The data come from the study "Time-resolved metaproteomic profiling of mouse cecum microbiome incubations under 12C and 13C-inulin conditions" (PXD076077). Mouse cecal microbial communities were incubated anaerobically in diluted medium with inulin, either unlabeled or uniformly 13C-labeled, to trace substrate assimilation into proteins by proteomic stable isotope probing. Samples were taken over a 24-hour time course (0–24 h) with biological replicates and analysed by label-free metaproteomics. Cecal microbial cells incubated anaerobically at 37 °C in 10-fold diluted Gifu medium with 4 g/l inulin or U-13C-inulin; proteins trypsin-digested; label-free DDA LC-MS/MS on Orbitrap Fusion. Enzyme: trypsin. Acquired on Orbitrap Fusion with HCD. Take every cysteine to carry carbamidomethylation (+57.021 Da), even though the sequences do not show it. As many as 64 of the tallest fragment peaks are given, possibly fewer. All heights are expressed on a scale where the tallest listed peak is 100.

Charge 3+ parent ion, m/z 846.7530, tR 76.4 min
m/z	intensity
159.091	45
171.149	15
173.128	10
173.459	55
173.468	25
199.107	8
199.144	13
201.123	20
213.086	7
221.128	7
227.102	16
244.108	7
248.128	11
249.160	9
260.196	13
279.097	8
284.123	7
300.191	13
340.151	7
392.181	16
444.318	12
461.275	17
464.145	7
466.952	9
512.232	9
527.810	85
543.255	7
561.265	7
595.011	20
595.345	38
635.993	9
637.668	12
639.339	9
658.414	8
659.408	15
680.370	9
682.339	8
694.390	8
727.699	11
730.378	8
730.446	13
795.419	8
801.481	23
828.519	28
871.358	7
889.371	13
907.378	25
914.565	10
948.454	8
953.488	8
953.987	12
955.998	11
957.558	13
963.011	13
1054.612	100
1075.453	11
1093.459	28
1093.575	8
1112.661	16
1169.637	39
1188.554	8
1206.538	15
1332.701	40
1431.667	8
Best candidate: VVTCSDSTGWIYDPEGIDVALLK 99%
Mods: only the fixed ones; Molecular formula: C113H176N26O38S; Theoretical neutral mass: 2537.2360 Da; Mass error: +0.5 ppm; Matched intensity: 58%; Bond coverage: 12 of 22; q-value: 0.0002; Precursor neutral mass: 2537.237 Da; Stretches of unproven order: C4-G9, G16-I17, D18-V19, A20-L21, L22-K23
Annotated peaks:
159.091	45	imm(W)
171.149	15	a2
173.128	10	int. VT-CO
173.459	55	unknown
173.468	25	unknown
199.107	8	int. PE-CO
199.144	13	b2
201.123	20	int. VT
213.086	7	int. DP
221.128	7	unknown
227.102	16	int. PE
244.108	7	int. GW
248.128	11	unknown
249.160	9	unknown
260.196	13	y2
279.097	8	int. YD
284.123	7	int. PEG
300.191	13	b3
340.151	7	unknown
392.181	16	int. IYD
444.318	12	y4
461.275	17	unknown
464.145	7	int. TCSD
466.952	9	unknown
512.232	9	int. PEGID
527.810	85	y10^2+
543.255	7	unknown
561.265	7	unknown
595.011	20	unknown
595.345	38	unknown
635.993	9	unknown
637.668	12	unknown
639.339	9	unknown
658.414	8	y6
659.408	15	unknown
680.370	9	unknown
682.339	8	unknown
694.390	8	unknown
727.699	11	unknown
730.378	8	unknown
730.446	13	unknown
795.419	8	unknown
801.481	23	unknown
828.519	28	y8
871.358	7	unknown
889.371	13	b9-H2O
907.378	25	b9
914.565	10	unknown
948.454	8	unknown
953.488	8	unknown
953.987	12	unknown
955.998	11	unknown
957.558	13	y9
963.011	13	unknown
1054.612	100	y10
1075.453	11	b10-H2O
1093.459	28	b10
1093.575	8	unknown
1112.661	16	unknown
1169.637	39	y11
1188.554	8	unknown
1206.538	15	b11
1332.701	40	y12
1431.667	8	unknown